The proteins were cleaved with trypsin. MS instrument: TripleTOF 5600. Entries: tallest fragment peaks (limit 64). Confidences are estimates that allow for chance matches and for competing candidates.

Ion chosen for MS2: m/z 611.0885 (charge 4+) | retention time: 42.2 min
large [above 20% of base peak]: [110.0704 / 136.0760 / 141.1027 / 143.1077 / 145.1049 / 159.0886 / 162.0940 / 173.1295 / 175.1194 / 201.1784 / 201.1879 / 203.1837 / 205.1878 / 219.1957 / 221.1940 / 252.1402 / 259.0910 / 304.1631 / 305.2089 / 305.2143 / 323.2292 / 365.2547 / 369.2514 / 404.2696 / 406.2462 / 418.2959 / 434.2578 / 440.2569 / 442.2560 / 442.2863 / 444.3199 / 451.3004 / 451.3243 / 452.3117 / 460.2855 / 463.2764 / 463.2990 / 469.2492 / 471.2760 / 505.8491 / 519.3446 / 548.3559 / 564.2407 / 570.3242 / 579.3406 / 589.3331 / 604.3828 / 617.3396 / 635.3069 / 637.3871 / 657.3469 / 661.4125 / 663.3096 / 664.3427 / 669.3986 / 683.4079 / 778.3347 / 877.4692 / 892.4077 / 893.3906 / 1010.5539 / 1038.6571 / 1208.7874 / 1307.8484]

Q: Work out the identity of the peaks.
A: 175.1194 y1 | 304.1631 y2 | 564.2407 y4 | 663.3096 y5 | 778.3347 y6 | 463.2990 b3++ | 1038.6571 b4 | 1208.7874 b6 | 1307.8484 b7 | 404.2696 b2-NH3++ | 305.2143 intact tag

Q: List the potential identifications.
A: (+304.21)-K(+304.21)STIIGVIEGGDVMEER [secure]

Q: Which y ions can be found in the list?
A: y1, y2, y4, y5 and y6.

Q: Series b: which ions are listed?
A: b3, b4, b6 and b7.

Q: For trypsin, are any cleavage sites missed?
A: 1, namely after K1.